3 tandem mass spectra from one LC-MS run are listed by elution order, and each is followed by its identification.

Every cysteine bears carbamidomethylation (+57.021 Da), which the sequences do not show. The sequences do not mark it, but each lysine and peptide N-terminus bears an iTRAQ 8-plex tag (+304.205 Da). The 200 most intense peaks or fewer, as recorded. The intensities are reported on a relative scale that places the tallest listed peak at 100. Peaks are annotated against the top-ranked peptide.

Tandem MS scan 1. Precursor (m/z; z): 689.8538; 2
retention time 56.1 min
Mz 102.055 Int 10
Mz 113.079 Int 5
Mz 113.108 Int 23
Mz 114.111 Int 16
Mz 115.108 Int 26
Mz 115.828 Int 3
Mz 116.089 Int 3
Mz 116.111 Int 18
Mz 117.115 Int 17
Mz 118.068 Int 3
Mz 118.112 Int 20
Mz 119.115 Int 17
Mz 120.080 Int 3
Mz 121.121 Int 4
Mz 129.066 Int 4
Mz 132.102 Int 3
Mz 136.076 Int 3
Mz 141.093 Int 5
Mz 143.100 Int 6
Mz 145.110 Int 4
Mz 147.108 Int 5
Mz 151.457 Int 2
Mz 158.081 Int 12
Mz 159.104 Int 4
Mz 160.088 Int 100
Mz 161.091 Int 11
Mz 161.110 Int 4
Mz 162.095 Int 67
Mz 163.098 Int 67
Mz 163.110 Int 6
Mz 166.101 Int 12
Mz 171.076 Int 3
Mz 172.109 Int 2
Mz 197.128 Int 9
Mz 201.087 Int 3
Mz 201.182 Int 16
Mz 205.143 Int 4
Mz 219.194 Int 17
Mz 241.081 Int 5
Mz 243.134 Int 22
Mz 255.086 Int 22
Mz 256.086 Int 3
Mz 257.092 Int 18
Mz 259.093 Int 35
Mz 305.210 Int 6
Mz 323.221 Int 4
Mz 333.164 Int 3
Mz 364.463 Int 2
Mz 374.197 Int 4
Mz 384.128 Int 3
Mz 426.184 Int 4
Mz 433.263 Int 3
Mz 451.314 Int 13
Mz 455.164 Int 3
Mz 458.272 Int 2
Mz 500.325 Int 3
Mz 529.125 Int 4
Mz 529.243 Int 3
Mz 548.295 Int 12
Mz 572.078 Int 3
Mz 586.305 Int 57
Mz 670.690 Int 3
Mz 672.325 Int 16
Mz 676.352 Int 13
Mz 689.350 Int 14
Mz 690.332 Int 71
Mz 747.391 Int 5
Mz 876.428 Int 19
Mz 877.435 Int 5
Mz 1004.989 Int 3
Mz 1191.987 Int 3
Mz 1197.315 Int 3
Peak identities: y1 (132.102); b2 (433.263); b3 (548.295); b4 (676.352); b5 (747.391); b6 (876.428); y2-H2O (243.134); imm(E) (102.055); whole tag (305.210); tag reporter (113.108); tag reporter (114.111); tag reporter (115.108); tag reporter (116.111); tag reporter (117.115); tag reporter (118.112); tag reporter (119.115); tag reporter (121.121); b6 isotope (877.435)
Interpretation: GADQAELEEI
Probability correct: 85%
Also possible: other [15%]
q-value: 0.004

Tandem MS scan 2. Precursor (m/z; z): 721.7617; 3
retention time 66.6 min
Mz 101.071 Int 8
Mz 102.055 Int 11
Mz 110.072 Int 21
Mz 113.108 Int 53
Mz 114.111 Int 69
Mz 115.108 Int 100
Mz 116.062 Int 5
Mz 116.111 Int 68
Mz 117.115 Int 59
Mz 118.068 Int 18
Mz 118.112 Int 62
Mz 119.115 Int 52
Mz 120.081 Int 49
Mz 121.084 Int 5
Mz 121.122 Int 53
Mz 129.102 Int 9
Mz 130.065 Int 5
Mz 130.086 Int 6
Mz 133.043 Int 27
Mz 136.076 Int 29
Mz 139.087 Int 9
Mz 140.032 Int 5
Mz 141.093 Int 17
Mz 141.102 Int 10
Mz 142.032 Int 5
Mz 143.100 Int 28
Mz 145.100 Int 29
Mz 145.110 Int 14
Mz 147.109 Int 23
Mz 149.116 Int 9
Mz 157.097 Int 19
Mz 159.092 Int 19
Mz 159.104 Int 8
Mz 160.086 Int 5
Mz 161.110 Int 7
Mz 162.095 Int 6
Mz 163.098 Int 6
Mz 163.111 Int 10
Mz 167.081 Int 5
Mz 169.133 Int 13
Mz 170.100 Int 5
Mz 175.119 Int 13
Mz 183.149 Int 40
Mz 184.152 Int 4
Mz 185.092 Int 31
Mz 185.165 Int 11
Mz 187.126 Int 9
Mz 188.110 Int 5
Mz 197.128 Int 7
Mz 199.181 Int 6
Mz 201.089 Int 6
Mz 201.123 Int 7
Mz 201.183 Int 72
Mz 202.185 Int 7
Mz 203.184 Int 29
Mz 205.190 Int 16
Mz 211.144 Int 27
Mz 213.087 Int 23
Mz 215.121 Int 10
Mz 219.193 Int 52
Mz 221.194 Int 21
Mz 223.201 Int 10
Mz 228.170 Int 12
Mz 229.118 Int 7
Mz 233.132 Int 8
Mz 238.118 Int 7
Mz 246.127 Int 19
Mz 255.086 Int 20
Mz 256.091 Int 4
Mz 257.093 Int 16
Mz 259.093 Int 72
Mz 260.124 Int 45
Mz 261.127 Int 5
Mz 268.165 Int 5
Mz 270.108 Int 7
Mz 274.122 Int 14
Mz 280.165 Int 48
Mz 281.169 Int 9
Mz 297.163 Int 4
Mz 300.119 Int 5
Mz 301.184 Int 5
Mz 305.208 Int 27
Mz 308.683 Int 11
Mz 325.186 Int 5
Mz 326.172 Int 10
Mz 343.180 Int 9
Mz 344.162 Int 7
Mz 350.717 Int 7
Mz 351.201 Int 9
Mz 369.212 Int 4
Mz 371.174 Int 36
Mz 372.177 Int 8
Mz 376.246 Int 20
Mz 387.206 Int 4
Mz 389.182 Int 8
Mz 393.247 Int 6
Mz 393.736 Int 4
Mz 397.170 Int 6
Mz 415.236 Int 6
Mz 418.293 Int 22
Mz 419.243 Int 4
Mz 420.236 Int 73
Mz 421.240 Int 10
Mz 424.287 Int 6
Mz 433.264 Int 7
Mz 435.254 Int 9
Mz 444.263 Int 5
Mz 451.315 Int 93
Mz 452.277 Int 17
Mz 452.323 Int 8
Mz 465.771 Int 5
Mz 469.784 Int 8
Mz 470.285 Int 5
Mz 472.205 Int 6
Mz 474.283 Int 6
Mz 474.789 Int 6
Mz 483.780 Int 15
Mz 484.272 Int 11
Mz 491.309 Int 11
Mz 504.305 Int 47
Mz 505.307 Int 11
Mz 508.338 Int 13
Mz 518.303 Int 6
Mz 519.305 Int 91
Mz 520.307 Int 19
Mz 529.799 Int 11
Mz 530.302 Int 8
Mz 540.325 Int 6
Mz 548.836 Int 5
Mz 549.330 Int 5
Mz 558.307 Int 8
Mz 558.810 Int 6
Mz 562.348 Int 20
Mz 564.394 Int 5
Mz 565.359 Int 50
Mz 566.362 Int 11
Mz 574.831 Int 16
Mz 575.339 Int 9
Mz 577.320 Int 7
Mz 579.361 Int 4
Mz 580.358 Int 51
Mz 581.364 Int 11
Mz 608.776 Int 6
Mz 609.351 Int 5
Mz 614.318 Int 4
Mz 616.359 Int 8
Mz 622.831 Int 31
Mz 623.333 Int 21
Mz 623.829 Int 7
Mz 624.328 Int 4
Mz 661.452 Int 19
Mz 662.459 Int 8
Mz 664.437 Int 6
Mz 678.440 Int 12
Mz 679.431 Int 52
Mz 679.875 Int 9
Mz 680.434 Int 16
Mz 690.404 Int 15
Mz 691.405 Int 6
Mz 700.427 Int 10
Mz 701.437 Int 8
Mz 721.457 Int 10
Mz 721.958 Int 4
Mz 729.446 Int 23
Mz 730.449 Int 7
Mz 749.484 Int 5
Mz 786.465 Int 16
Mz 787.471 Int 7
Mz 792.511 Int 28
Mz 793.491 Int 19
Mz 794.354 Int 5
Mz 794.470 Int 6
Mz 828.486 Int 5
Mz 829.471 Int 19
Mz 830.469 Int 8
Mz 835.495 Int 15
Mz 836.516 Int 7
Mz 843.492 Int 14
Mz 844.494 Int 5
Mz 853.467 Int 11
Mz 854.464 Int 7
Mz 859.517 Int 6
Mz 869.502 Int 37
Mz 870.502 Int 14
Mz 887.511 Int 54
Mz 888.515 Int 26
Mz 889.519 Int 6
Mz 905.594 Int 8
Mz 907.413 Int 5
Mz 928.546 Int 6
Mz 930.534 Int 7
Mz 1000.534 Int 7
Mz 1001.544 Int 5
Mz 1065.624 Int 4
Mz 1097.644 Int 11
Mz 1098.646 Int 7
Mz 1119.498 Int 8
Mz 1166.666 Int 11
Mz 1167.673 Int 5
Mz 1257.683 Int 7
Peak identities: y1 (451.315); y2 (580.358); y3 (679.431); y4 (792.511); y5 (905.594); y6 (1065.624); b1 (420.236); b2 (519.305); b3 (616.359); b4 (729.446); b5 (786.465); b6 (887.511); b8 (1097.644); b9 (1257.683); y2-H2O (562.348); b6-H2O (869.502); a2 (491.309); a6 (859.517); internal PLG (268.165); internal PLGT (369.212); internal PLC (371.174); internal LCI (387.206); imm(E) (102.055); imm(C(cam)) (133.043); tag reporter (113.108); tag reporter (114.111); tag reporter (115.108); tag reporter (116.111); tag reporter (117.115); tag reporter (118.112); tag reporter (119.115); tag reporter (121.122); internal PLC isotope (372.177); b1 isotope (421.240); b2 isotope (520.307); y2 isotope (581.364); y3 isotope (680.434); b4 isotope (730.449); b5 isotope (787.471); b6-H2O isotope (870.502); b6 isotope (888.515); b6 2nd isotope (889.519); b8 isotope (1098.646)
Interpretation: DVPLGTPLCIIVEK selected as M+1
Probability correct: 99%
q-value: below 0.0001

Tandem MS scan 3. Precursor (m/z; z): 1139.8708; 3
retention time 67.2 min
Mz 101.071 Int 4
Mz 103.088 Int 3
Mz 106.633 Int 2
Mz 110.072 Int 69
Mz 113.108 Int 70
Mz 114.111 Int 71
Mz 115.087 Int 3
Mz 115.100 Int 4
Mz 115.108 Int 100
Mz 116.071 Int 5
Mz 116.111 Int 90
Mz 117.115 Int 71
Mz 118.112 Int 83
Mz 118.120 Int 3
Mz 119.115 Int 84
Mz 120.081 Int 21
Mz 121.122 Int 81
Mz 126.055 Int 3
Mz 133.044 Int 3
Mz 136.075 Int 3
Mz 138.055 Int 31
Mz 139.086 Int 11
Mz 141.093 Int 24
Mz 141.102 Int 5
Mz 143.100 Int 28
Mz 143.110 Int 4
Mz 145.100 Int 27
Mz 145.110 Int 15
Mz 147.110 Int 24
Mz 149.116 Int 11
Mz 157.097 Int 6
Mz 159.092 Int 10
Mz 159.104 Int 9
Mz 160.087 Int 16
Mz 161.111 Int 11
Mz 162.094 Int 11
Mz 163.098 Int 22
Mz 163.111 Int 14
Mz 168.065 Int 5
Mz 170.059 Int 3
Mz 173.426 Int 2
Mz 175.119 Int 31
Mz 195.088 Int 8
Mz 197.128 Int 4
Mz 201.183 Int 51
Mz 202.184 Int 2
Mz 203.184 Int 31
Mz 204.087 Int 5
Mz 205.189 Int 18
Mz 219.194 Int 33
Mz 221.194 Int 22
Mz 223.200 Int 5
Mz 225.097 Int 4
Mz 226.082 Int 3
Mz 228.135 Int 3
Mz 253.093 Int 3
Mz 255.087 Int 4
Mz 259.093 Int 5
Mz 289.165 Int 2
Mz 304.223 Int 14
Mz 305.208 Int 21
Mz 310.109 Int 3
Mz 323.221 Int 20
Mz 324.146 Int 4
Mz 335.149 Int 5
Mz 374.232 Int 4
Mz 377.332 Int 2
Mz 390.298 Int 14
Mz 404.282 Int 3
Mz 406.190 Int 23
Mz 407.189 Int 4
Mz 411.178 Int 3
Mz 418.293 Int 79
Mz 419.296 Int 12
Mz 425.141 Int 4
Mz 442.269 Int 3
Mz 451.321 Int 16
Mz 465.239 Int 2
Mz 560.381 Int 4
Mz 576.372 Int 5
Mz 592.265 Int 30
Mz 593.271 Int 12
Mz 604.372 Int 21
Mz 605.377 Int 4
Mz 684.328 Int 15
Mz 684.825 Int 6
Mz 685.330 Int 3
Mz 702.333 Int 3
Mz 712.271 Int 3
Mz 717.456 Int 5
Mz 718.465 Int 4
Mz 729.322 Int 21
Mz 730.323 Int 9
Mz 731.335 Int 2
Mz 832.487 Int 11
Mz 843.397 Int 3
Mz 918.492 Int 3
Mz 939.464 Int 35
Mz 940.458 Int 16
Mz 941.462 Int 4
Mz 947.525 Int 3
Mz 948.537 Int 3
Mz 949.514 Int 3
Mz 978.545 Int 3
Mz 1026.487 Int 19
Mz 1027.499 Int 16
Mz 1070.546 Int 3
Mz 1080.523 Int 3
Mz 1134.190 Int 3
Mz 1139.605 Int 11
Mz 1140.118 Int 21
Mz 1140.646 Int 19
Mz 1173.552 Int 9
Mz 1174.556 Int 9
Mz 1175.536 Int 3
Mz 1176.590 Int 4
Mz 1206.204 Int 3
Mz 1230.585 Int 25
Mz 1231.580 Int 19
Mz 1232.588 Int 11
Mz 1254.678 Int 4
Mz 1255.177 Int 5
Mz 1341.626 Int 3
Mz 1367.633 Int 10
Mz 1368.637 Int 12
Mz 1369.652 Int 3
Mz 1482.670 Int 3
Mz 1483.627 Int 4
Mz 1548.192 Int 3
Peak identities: y1 (175.119); y2 (335.149); y3 (406.190); y4 (592.265); y5 (729.322); y7 (939.464); y8 (1026.487); y9 (1173.552); y10 (1230.585); y11 (1367.633); y11++ (684.328); y12 (1482.670); b1 (418.293); b2 (604.372); b3 (717.456); b4 (832.487); a1 (390.298); a2 (576.372); internal GDDH (425.141); imm(Q) (101.071); imm(H) (110.072); imm(C(cam)) (133.044); imm(W) (159.092); tag reporter (113.108); tag reporter (114.111); tag reporter (115.108); tag reporter (116.111); tag reporter (117.115); tag reporter (118.112); tag reporter (118.120); tag reporter (119.115); tag reporter (121.122); y3 isotope (407.189); b1 isotope (419.296); y4 isotope (593.271); b2 isotope (605.377); y11++ isotope (684.825); y11++ 2nd isotope (685.330); b3 isotope (718.465); y5 isotope (730.323); y8 isotope (1027.499); y9 isotope (1174.556); y10 isotope (1231.580); y10 2nd isotope (1232.588); y11 isotope (1368.637); y11 2nd isotope (1369.652)
Interpretation: LWLDNTENDLNQGDDHGFSPLHWACR selected as M+3
Probability correct: 85%
Also possible: LWLDN[Deamidated]TENDLNQGDDHGFSPLHWACR selected as M+2 [5%]
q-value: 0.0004

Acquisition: Organism(s): Homo sapiens. The study looks for proteins that differ in uterosacral ligament connective tissue between women with pelvic organ prolapse and control women. Tissue from four prolapse patients and four controls was labelled with iTRAQ, and the labelled samples were pooled and analysed together; candidates were checked by western blot. Sample details: material: uterosacral ligament connective tissue. Digestion enzyme: trypsin. Source instrument: Q Exactive.